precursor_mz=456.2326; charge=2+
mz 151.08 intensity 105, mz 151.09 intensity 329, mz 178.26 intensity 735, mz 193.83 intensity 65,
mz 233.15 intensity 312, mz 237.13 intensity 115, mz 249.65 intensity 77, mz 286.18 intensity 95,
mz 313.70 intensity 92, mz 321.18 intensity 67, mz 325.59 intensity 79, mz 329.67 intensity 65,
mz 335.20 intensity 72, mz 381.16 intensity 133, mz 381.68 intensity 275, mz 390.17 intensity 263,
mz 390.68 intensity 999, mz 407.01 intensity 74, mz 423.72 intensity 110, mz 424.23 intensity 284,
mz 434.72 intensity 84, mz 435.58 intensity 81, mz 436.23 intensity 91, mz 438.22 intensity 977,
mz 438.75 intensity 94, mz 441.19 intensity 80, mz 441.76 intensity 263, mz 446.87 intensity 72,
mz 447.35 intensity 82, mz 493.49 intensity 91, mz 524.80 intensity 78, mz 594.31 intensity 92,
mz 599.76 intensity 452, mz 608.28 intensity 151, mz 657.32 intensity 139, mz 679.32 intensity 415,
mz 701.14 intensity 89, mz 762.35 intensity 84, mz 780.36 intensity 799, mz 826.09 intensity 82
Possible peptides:
  HVAQGDATL (prob. 0.99)
Monoisotopic mass: 910.4508 Da | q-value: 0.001 | Precursor neutral mass: 910.451 Da
Peak identities:
m/z 233.15: y2
m/z 237.13: b2
m/z 436.23: b4
m/z 608.28: b6
m/z 679.32: b7
m/z 780.36: b8
m/z 390.68: b8 2+
m/z 286.18: y3-H2O
m/z 657.32: y7-H2O
m/z 762.35: b8-H2O
m/z 381.68: b8-H2O 2+

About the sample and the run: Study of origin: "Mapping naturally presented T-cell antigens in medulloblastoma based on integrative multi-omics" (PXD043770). Organism: Homo sapiens. The sample: material: brain tumor tissue; clinical group: medulloblastoma; extract: HLA class I immunoprecipitation (W6/32). The peptides under study were measured in the absence of a protease digestion step. How were the spectra acquired? On Orbitrap Fusion Lumos, using CID.